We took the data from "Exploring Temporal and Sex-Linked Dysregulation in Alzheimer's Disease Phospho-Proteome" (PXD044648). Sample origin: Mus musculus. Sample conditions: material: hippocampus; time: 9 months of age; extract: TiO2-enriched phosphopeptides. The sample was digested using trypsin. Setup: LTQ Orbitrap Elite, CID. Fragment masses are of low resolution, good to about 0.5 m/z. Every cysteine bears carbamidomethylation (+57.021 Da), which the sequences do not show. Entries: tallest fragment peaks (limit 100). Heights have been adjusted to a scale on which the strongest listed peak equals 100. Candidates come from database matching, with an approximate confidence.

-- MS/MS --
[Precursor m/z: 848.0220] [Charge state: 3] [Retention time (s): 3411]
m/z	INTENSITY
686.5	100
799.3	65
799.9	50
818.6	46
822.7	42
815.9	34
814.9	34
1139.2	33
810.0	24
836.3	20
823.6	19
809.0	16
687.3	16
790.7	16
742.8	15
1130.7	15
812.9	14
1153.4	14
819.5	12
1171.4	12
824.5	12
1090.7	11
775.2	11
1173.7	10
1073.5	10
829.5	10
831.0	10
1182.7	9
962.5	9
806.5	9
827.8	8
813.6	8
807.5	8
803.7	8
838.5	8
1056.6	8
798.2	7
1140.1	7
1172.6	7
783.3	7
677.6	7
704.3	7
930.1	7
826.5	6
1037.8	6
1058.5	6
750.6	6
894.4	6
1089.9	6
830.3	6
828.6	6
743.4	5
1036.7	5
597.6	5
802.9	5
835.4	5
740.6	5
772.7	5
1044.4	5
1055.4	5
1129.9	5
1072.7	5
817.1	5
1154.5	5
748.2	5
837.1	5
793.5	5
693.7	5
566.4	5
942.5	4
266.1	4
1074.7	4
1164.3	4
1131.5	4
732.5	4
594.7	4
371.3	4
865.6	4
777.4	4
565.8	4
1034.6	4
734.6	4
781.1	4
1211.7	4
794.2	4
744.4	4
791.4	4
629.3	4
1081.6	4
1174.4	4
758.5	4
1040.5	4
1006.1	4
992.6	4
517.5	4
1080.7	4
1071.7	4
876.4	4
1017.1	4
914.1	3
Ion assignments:
| m/z | ion |
|---|---|
| 266.1 | y2 |
| 686.5 | y13^2 |
| 742.8 | y14^2 |
| 793.5 | y15^2 |
| 865.6 | y17^2 |
| 930.1 | y18^2 |
| 1058.5 | b10 |
| 1171.4 | b11 |
| 1139.2 | b22^2 |
| 1182.7 | b23^2 |
| 812.9 | y16-H2O^2 |
| 1073.5 | b11-H3PO4 |
| 1173.7 | b23-H2O^2 |
| 1130.7 | y10 or b22-NH3^2 |
| 814.9 | precursor-H3PO4^3 |
| 1074.7 | b11-H3PO4 iso1 |
Peptide: TLS[Phospho]QSSESGTLPSGPPGHTM[Oxidation]EVSC
Certainty: 0.35
Also possible: TLSQS[Phospho]SESGTLPSGPPGHTM[Oxidation]EVSC, probability 0.30; TLSQSS[Phospho]ESGTLPSGPPGHTM[Oxidation]EVSC, probability 0.20; T[Phospho]LSQSSESGTLPSGPPGHTM[Oxidation]EVSC, probability 0.15
The doubt is over which residue is modified.
Precursor neutral mass: 2541.044 Da